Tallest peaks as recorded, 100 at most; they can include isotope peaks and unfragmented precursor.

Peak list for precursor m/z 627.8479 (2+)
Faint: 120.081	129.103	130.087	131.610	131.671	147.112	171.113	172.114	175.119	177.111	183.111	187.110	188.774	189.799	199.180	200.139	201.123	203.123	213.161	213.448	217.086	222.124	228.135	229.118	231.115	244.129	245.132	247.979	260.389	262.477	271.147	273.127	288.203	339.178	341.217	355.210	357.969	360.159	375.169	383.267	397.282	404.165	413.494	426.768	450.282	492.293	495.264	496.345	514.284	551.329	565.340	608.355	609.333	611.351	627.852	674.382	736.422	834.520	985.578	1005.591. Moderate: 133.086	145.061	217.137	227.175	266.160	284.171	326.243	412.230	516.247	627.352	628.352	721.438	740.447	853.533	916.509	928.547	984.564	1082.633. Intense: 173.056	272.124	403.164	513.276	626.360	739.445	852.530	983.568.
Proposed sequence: [+43.0058]-EVMILITGAHK
Match confidence: very strong
Not ruled out: n/a
Chemical formula: C55H95N15O16S
Monoisotopic mass: 1253.6802 Da
Precursor mass error: +0.8 ppm
Share of listed intensity explained: 72%
Observed mass: 1253.681 Da
Peak assignments: 272.124 = b2 | 739.445 = y7 | 173.056 = b1 | 852.530 = y8 | 403.164 = b3 | 513.276 = y5 | 983.568 = y9 | 740.447 = y7 isotope | 516.247 = b4 | 853.533 = y8 isotope | 984.564 = y9 isotope | 284.171 = y2 | 412.230 = y4 | 227.175 = internal-IL | 1082.633 = y10 | 145.061 = a1 | 721.438 = y7-H2O | 266.160 = y2-H2O | 217.137 = internal-MI-CO | 273.127 = b2 isotope | 404.165 = b3 isotope | 514.284 = y5 isotope | 608.355 = y6-H2O | 245.132 = internal-MI | 244.129 = a2 | 199.180 = internal-IL-CO | 834.520 = y8-H2O | 375.169 = a3 | 492.293 = y9^2 | 426.768 = y8^2 | 609.333 = y6-NH3 | 495.264 = y5-H2O | 130.087 = y1-NH3 | 231.115 = internal-VM | 355.210 = y3 | 129.103 = y1-H2O | 147.112 = y1

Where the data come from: Species sampled: Homo sapiens. Experimental condition: run type: fraction series; strain: HEK293; material: cells; fraction: 13. Digested with trypsin. Acquired with HCD fragmentation.